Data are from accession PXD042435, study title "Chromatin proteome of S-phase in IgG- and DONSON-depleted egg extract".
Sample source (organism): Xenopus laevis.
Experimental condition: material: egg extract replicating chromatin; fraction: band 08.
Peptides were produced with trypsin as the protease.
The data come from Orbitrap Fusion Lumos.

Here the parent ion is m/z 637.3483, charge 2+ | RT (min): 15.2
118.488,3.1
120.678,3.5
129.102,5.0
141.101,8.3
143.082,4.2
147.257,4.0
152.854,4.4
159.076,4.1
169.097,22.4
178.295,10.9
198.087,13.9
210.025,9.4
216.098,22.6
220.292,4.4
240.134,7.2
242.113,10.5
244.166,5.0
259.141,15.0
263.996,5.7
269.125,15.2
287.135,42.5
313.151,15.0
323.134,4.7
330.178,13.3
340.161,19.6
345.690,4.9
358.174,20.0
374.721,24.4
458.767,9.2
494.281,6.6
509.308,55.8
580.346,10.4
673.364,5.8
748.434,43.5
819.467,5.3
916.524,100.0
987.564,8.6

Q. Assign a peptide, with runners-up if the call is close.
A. ASGAAPAPAAPPAPK - 0.99

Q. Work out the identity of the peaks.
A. y2 (244.166), y5 (509.308), y6 (580.346), y8 (748.434), y8^2+ (374.721), y9 (819.467), y10 (916.524), y10^2+ (458.767), y11 (987.564), y11^2+ (494.281), b2 (159.076), b3 (216.098), b4 (287.135), b5 (358.174), y1-H2O (129.102), b3-H2O (198.087), b4-H2O (269.125), b5-H2O (340.161), a4 (259.141), a5 (330.178), int. AP-CO (141.101), int. AA (143.082), int. AP (169.097), int. AAP (240.134)